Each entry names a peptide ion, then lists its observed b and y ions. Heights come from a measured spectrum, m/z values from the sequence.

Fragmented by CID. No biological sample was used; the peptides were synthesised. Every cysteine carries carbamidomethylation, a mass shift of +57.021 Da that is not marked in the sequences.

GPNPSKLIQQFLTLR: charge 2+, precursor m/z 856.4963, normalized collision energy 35
269.124,1 <b3>
288.203,2 <y2>
366.177,1 <b4>
389.251,9 <y3>
453.209,3 <b5>
502.335,8 <y4>
581.304,7 <b6>
630.395,9 <y10++>
649.403,16 <y5>
673.911,5 <y11++>
694.388,11 <b7>
722.438,100 <y12++>
777.462,18 <y6>
779.459,11 <y13++>
807.472,15 <b8>
827.986,8 <y14++>
905.520,46 <y7>
935.531,6 <b9>
1018.604,59 <y8>
1063.589,6 <b10>
1131.688,63 <y9>
1210.658,3 <b11>
1259.783,12 <y10>
1323.742,8 <b12>
1346.815,6 <y11>
1424.790,3 <b13>
1443.868,18 <y12>
1537.874,6 <b14>
1557.911,4 <y13>

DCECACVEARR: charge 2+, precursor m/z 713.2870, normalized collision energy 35
402.257,4 <y3>
511.237,12 <y8++>
575.758,2 <y9++>
636.175,1 <b5>
655.774,100 <y10++>
1251.455,3 <b10>

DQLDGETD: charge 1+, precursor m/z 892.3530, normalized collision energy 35
357.177,3 <b3>
472.204,9 <b4>
529.225,8 <b5>
536.183,8 <y5>
649.268,32 <y6>
658.268,87 <b6>
759.316,100 <b7>
777.326,9 <y7>

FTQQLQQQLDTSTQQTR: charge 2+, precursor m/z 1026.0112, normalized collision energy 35
404.225,11 <y3>
505.241,9 <b4>
525.265,4 <y9++>
532.284,17 <y4>
589.294,1 <y10++>
618.325,22 <b5>
633.331,15 <y5>
717.353,2 <y12++>
720.363,42 <y6>
746.383,16 <b6>
773.895,2 <y13++>
821.411,63 <y7>
837.924,7 <y14++>
874.442,10 <b7>
901.953,19 <y15++>
936.438,100 <y8>
952.477,25 <y16++>
1002.500,21 <b8>
1049.522,28 <y9>
1115.584,60 <b9>
1177.581,57 <y10>
1230.611,32 <b10>
1305.639,38 <y11>
1331.659,30 <b11>
1418.691,14 <b12>
1433.698,47 <y12>
1519.739,10 <b13>
1546.782,28 <y13>
1647.797,9 <b14>
1674.841,9 <y14>
1775.856,6 <b15>
1876.904,2 <b16>

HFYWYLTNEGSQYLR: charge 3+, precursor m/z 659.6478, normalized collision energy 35
226.137,1 <y3++>
285.135,3 <b2>
288.203,10 <y2>
290.166,1 <y4++>
362.193,1 <y6++>
399.174,4 <b5++>
426.714,2 <y7++>
448.198,3 <b3>
451.266,26 <y3>
455.716,22 <b6++>
483.736,11 <y8++>
506.240,20 <b7++>
534.259,24 <y9++>
563.261,4 <b8++>
579.325,14 <y4>
590.801,5 <y10++>
627.783,100 <b9++>
634.277,11 <b4>
666.357,16 <y5>
672.333,1 <y11++>
699.809,11 <b11++>
723.378,74 <y6>
763.839,16 <b12++>
765.373,7 <y12++>
797.341,31 <b5>
845.370,33 <b13++>
846.904,10 <y13++>
852.421,19 <y7>
901.912,68 <b14++>
910.425,39 <b6>
966.464,16 <y8>
1011.472,17 <b7>
1067.512,7 <y9>
1125.515,4 <b8>
1254.558,2 <b9>

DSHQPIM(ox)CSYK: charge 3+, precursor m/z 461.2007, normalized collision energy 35
283.122,4 <b5++>
310.176,1 <y2>
340.125,22 <b3>
352.641,10 <y5++>
397.208,3 <y3>
413.182,18 <b7++>
468.184,7 <b4>
493.197,3 <b8++>
536.713,3 <b9++>
557.239,29 <y4>
565.237,14 <b5>
590.268,7 <y9++>
618.245,3 <b10++>
633.784,1 <y10++>
678.321,5 <b6>
704.274,100 <y5>

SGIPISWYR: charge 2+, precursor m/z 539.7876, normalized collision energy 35
258.145,13 <b3>
338.182,2 <y2>
411.219,100 <y6++>
468.282,6 <b5>
524.262,2 <y3>
555.314,1 <b6>
611.294,5 <y4>
724.378,1 <y5>
741.393,1 <b7>
821.430,70 <y6>

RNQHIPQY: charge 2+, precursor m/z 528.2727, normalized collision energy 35
182.081,8 <y1>
310.140,2 <y2>
325.180,1 <b5++>
373.706,2 <b6++>
399.210,1 <b3>
407.193,77 <y3>
437.736,33 <b7++>
520.277,18 <y4>
536.269,5 <b4>
649.353,100 <b5>
746.406,2 <b6>
874.464,6 <b7>

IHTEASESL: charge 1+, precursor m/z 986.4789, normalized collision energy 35
348.177,1 <y3>
352.198,10 <b3>
435.209,2 <y4>
481.241,9 <b4>
506.246,8 <y5>
552.278,40 <b5>
635.288,4 <y6>
639.310,20 <b6>
736.336,28 <y7>
768.352,98 <b7>
855.384,100 <b8>
873.395,16 <y8>